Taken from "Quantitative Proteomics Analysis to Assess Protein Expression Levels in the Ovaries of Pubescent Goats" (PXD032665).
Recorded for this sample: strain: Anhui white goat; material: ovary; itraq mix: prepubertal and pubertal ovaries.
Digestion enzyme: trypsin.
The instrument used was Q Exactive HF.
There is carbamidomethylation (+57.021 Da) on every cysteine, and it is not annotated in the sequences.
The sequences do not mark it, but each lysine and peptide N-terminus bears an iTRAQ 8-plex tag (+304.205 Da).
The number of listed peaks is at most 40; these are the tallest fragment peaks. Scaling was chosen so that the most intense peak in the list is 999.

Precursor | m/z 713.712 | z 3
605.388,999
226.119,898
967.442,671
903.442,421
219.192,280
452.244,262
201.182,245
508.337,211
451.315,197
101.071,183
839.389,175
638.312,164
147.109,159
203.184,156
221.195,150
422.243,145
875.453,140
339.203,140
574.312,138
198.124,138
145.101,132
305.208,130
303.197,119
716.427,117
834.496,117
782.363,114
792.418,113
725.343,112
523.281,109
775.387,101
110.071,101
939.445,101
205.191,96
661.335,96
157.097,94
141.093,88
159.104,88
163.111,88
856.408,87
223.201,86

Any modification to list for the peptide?
The answer is yes: oxidation on M1.

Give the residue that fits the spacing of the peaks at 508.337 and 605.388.
It works out to 97.051, which fits proline (P) (residue mass 97.053).

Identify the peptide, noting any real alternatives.
1) M[+15.9949]ADSGGQPQLTQPGK, 99%

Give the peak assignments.
451.315 y1 | 508.337 y2 | 605.388 y3 | 303.197 y3 2+ | 834.496 y5 | 452.244 b1 | 523.281 b2 | 638.312 b3 | 725.343 b4 | 782.363 b5 | 839.389 b6 | 967.442 b7 | 716.427 y4-NH3 | 574.312 b3-CH4SO | 775.387 b6-CH4SO | 903.442 b7-CH4SO | 939.445 a7 | 198.124 internal-QP-CO | 226.119 internal-QP | 339.203 internal-PQL | 101.071 Q immonium